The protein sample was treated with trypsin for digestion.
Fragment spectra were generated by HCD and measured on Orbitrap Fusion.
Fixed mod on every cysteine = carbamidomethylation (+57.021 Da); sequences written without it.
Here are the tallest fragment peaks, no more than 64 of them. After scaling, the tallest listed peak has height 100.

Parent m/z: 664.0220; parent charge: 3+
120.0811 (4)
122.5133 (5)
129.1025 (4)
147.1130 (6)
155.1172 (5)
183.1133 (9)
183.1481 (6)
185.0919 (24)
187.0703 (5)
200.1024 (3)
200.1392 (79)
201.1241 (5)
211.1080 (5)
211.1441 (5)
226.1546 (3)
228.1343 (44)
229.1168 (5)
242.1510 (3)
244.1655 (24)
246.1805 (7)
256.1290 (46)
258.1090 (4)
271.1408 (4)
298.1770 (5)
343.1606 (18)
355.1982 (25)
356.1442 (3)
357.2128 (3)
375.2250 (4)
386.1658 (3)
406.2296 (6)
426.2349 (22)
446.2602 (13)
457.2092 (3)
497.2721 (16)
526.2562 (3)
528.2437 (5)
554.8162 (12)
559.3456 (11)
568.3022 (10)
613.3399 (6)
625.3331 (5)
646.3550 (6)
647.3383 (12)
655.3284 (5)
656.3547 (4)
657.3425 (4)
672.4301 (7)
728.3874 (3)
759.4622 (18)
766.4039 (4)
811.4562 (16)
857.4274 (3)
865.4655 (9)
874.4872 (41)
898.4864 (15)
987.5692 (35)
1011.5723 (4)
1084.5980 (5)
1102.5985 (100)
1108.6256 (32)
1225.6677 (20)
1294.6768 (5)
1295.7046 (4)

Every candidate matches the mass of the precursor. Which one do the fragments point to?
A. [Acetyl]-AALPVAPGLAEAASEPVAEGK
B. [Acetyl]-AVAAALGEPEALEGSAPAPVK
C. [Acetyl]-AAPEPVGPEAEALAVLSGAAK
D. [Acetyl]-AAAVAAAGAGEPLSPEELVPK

D, namely [Acetyl]-AAAVAAAGAGEPLSPEELVPK. Ion matches (b and y): 3 for A, 4 for B, 2 for C and 14 for D.

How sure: 0.99
Fragment ions: 129.10 [y1-18]; 147.11 [y1]; 185.09 [b2]; 200.10 [internal AAG]; 226.15 [y2-18]; 228.13 [a3]; 242.15 [internal AAV]; 244.17 [y2]; 256.13 [b3]; 258.11 [internal AGE]; 271.14 [internal AAAG]; 298.18 [internal PLS]; 355.20 [b4]; 356.14 [internal PEE]; 406.23 [y7^2]; 426.23 [b5]; 497.27 [b6]; 554.82 [y10^2]; 625.33 [b8]; 811.46 [y7]; 898.49 [y8]; 1011.57 [y9]; 1108.63 [y10]